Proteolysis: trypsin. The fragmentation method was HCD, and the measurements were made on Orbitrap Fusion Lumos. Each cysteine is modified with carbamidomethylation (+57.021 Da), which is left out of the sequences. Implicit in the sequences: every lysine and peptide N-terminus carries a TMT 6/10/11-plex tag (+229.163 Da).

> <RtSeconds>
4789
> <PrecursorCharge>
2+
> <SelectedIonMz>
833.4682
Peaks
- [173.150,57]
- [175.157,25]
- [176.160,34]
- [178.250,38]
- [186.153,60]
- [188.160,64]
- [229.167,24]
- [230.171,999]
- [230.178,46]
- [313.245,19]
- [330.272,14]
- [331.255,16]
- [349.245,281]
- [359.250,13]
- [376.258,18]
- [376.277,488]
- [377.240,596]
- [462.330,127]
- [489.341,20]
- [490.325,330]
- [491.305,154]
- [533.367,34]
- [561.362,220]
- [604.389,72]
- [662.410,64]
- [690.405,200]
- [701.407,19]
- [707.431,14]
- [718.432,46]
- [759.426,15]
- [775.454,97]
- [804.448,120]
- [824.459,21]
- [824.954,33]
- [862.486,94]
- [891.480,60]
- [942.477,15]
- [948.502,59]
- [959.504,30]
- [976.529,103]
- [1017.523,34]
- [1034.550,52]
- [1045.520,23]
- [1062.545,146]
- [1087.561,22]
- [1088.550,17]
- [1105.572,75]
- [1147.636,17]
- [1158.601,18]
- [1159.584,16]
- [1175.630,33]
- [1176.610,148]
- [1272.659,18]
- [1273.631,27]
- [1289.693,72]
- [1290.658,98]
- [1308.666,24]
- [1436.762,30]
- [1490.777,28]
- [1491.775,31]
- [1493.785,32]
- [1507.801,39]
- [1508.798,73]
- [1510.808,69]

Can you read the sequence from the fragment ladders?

Precursor m/z = 833.4682, charge = 2+, neutral mass = 1664.922 Da.

Starting from water plus a proton (19.018), the y series reads from the C-terminus:
y1 376.277: +357.259 = K(+229.16)
y2 491.305: +115.028 = D
y3 604.389: +113.084 = L/I
y4 718.432: +114.043 = N
y5 775.454: +57.022 = G
y6 862.486: +87.032 = S
y7 976.529: +114.043 = N
y8 1105.572: +129.043 = E
y9 1176.610: +71.038 = A
y10 1289.693: +113.083 = L/I
Whole peptide (MH+) minus the last y ion: 376.24 = F with the terminal +229.16

b ladder, starting at 1.007 for a proton, read from the N-terminus:
b1 377.240: +376.233 = F with the terminal +229.16
b2 490.325: +113.085 = L/I
b3 561.362: +71.037 = A
b4 690.405: +129.043 = E
b5 804.448: +114.043 = N
b6 891.480: +87.032 = S
b7 948.502: +57.022 = G
b8 1062.545: +114.043 = N
b9 1175.630: +113.085 = L/I
b10 1290.658: +115.028 = D
From the last b ion to the whole peptide (MH+ - H2O): 357.26 = K(+229.16)

Assigned peptide FIAENSGNIDK, theoretical mass 1664.914 Da. These steps cannot tell L from I.

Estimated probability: 0.99
Peak assignments: 230.17: cleaved tag, 349.25: a1, 359.25: y1-NH3, 376.28: y1, 377.24: b1, 462.33: a2, 490.33: b2, 491.31: y2, 533.37: a3, 561.36: b3, 604.39: y3, 662.41: a4, 690.41: b4, 701.41: y4-NH3, 718.43: y4, 775.45: y5, 804.45: b5, 824.46: parent-H2O++, 824.95: parent-NH3++, 862.49: y6, 891.48: b6, 948.50: b7, 959.50: y7-NH3, 976.53: y7, 1034.55: a8, 1045.52: b8-NH3, 1062.55: b8, 1087.56: y8-H2O, 1088.55: y8-NH3, 1105.57: y8, 1147.64: a9, 1158.60: b9-NH3, 1159.58: y9-NH3, 1175.63: b9, 1176.61: y9, 1273.63: b10-NH3, 1289.69: y10, 1290.66: b10